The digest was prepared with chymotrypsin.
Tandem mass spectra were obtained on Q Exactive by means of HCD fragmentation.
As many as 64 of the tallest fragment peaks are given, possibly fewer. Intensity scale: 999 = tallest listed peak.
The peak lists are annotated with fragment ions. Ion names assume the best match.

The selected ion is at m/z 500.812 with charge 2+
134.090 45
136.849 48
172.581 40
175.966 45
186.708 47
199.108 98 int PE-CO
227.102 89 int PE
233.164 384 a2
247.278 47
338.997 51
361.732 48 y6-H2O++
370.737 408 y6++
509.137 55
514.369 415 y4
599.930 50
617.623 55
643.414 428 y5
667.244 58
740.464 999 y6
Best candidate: LFPELRII
Confidence: strong
Theoretical neutral mass: 999.6117 Da
Intensity explained: 84%
Bond coverage: 3 of 7
From protein: Calsyntenin-1 (Clstn1, Q9EPL2)
Protein's organism: Mus musculus